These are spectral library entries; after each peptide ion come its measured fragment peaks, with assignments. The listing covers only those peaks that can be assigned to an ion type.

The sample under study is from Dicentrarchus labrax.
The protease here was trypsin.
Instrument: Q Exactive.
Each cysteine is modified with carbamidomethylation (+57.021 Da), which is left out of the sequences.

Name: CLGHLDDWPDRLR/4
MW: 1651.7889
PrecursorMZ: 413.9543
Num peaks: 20
133.043 208 a1
159.092 576 imm(W)
175.119 234 y1
222.656 260 y3++
246.127 322 a2
274.118 541 b2
288.202 77 y2
308.171 111 internal-LGH
320.181 81 y5-NH3++
328.695 368 y5++
421.735 999 y6++
441.557 117 y10+++
444.304 79 y3
460.565 129 y11+++
479.248 200 y7++
481.203 102 internal-HLDD
536.762 214 y8++
542.303 96 y4-NH3
593.303 397 y9++
639.356 226 y5-NH3
Estimated confidence: almost certain

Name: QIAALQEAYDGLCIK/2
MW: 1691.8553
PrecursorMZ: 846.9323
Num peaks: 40
129.103 426 y1-H2O
130.086 269 y1-NH3
133.043 205 imm(C(cam))
136.076 461 imm(Y)
143.118 210 internal-GL-CO
147.113 366 y1
171.113 212 internal-GL
185.129 128 internal-IA
214.155 999 a2
224.139 269 b2-H2O
225.124 185 b2-NH3
240.097 145 internal-QE-H2O
242.150 869 b2
246.127 154 internal-LC-CO
256.165 203 internal-IAA
258.108 261 internal-QE
260.197 258 y2
274.121 156 internal-LC
295.177 297 b3-H2O
296.160 873 b3-NH3
313.188 509 b3
366.213 298 b4-H2O
367.197 821 b4-NH3
384.224 416 b4
420.227 600 y3
497.307 149 b5
590.332 755 y5
607.357 194 b6-H2O
705.358 288 y6
837.933 172 prec-H2O++
838.429 208 prec-NH3++
868.424 427 y7
939.466 533 y8
1068.503 526 y9
1179.537 541 y10-NH3
1196.565 428 y10
1309.644 212 y11
1310.645 271 y11 isotope
1380.684 318 y12
1451.720 401 y13
Estimated confidence: almost certain

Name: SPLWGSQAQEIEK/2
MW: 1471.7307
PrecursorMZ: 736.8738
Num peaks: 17
129.102 940 y1-H2O
130.086 163 y1-NH3
147.113 397 y1
157.097 547 a2
159.092 657 imm(W)
185.092 674 b2
258.145 149 y2-H2O
276.155 117 y2
280.166 175 b3-H2O
298.177 531 b3
518.281 137 y4
717.378 276 y6
932.463 169 y8
972.457 146 y9-NH3
989.491 999 y9
1175.569 556 y10
1288.656 200 y11
Estimated confidence: almost certain

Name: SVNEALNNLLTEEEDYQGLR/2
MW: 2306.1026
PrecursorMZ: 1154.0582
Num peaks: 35
159.113 84 a2
175.119 130 y1
226.083 78 internal-NE-H2O
244.094 300 internal-NE
301.151 98 b3
315.131 219 internal-NEA
342.179 58 internal-LNN
345.226 120 y3
412.184 63 b4-H2O
430.193 126 b4
473.286 99 y4
483.220 85 b5-H2O
484.204 85 b5-NH3
501.230 89 b5
614.316 112 b6
636.347 494 y5
728.363 74 b7
751.373 127 y6
825.378 160 b8-NH3
880.419 158 y7
938.457 102 b9-NH3
955.487 155 b9
1009.462 324 y8
1120.493 83 y9-H2O
1138.510 314 y9
1222.530 77 y10-NH3
1239.555 999 y10
1334.632 78 y11-H2O
1352.637 766 y11
1465.721 270 y12
1579.761 229 y13
1676.786 78 y14-NH3
1693.806 431 y14
1806.892 218 y15
1877.922 73 y16
Estimated confidence: almost certain